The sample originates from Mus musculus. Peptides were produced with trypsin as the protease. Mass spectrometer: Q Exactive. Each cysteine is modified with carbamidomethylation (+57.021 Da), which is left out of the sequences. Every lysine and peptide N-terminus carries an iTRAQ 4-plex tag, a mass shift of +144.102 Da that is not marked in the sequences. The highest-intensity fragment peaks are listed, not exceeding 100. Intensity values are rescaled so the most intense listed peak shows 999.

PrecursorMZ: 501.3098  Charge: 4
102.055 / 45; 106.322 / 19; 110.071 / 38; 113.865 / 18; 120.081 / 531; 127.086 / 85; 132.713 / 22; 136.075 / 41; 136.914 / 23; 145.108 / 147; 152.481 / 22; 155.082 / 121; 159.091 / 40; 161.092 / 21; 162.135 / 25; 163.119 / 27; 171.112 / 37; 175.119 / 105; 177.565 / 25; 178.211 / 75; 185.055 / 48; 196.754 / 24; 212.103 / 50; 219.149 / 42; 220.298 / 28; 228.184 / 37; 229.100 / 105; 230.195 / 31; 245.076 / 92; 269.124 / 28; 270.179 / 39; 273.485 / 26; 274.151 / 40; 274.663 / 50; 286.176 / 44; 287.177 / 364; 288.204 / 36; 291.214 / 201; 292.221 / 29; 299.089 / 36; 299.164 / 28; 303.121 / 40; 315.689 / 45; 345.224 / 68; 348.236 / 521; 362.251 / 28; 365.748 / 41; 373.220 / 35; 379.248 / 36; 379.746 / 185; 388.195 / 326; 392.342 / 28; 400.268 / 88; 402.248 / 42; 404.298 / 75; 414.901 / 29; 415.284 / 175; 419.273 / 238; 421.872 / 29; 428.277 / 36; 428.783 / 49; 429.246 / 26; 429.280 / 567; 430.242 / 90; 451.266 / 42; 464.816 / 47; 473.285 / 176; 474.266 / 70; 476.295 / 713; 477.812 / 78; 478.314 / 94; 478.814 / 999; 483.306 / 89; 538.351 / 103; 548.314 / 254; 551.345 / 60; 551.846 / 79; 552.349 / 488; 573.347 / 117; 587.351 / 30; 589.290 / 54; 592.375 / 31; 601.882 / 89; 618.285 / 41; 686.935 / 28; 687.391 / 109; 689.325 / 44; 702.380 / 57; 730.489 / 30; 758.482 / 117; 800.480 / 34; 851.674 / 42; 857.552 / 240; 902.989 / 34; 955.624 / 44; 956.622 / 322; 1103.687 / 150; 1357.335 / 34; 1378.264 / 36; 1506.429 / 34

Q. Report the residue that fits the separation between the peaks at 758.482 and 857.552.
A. Gap: 99.070 | Match: valine (V) | Residue mass: 99.068

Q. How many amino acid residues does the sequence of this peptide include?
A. 16 amino acid residues.

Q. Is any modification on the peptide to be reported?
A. Nope.

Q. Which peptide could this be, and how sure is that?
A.
- MKPLVVFVLGGPGAGK: very strong, 99%

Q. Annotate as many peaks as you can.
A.
- b6²⁺, 478.814
- y4, 476.295
- b5²⁺, 429.280
- imm F, 120.081
- y2, 348.236
- b7²⁺, 552.349
- y5²⁺, 287.177
- b6, 956.622
- b5, 857.552
- y3, 419.273
- y1, 291.214
- b4²⁺, 379.746
- b7, 1103.687
- whole tag, 145.108
- int(GP), 155.082
- b4, 758.482
- y5, 573.347
- y7, 687.391
- b8²⁺, 601.882
- int(GP-CO), 127.086
- int(GGP), 212.103
- y6²⁺, 315.689
- y3-NH3, 402.248
- int(VLG), 270.179
- int(LG), 171.112
- y8, 800.480
- a4, 730.489
- int(GGPG), 269.124
- b10²⁺, 686.935